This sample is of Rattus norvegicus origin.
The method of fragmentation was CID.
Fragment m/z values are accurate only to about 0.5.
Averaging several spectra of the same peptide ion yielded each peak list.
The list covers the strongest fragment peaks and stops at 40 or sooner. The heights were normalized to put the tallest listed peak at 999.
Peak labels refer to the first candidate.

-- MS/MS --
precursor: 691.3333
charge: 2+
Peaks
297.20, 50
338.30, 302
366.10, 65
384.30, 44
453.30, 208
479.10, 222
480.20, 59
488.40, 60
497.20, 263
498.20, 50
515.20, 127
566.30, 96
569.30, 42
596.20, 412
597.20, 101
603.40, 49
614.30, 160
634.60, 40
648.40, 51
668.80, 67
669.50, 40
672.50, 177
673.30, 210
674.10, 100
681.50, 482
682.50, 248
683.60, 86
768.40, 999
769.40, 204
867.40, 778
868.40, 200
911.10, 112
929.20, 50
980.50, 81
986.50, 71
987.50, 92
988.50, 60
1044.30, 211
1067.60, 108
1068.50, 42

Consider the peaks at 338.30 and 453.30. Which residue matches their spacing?
Observed difference: 115.00. Matching residue: aspartate (D). Residue mass: 115.03.

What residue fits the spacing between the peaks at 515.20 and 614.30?
Between the peaks lies a gap of 99.10, matching valine (V), for which the residue mass is 99.07.

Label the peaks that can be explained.
338.30 is y2 +YR | 453.30 is y3 +D | 566.30 is y4 +I | 681.50 is y5 +D | 768.40 is y6 +S | 867.40 is y7 +V | 980.50 is y8 +L | 1067.60 is y9 +S | 515.20 is b5 | 614.30 is b6 +V | 1044.30 is b10 | 297.20 is b3-H2O | 384.30 is b4-H2O | 497.20 is b5-H2O | 596.20 is b6-H2O | 673.30 is a7 | 597.20 is b6-H2O iso1 | 769.40 is y6 iso1 | 868.40 is y7 iso1 | 1068.50 is y9 iso1

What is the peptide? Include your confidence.
#1 EGQSLVSDIDYR, probability 0.99

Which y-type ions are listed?
y2, y3, y4, y5, y6, y7, y8 and y9.

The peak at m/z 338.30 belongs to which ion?
m/z 338.30, ion y2, the last 2 residues (YR), charge 1+.

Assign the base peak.
The peak at m/z 768.40 is y6: the last 6 residues (SDIDYR), charge 1+.